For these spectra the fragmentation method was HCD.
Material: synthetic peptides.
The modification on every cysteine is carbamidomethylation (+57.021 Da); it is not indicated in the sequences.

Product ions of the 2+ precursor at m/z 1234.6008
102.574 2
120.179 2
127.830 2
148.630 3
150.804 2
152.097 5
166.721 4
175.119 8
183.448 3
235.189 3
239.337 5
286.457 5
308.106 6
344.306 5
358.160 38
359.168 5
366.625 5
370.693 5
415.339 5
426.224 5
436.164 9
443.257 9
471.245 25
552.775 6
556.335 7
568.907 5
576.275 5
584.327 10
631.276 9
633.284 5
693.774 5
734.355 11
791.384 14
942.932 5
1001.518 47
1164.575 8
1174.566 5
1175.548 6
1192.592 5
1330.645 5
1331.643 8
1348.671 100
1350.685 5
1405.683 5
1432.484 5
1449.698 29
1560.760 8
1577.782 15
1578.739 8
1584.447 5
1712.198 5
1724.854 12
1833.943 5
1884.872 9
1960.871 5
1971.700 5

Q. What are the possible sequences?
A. {"LEDLLCFQTPSYPLGGTYTHR": 0.99}

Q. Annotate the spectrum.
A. 1348.671 is y12, 1001.518 is y9, 358.160 is b3, 1449.698 is y13, 471.245 is b4, 1577.782 is y14, 791.384 is y7, 1724.854 is y15, 734.355 is y6, 584.327 is b5, 436.164 is internal-CFQ, 1884.872 is y16, 175.119 is y1, 1164.575 is y10, 1560.760 is y14-NH3, 1331.643 is y12-NH3, 556.335 is a5, 308.106 is internal-CF, 942.932 is y16++, 1330.645 is y12-H2O

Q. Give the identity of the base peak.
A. m/z 1348.671, ion y12, the last 12 residues (PSYPLGGTYTHR), charge 1+.

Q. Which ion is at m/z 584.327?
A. m/z: 584.327 | Ion: b5 | Description: the first 5 residues (LEDLL), charge 1+

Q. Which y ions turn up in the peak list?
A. y1, y6, y7, y9, y10, y12, y13, y14, y15 and y16.

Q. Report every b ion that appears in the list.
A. b3, b4 and b5.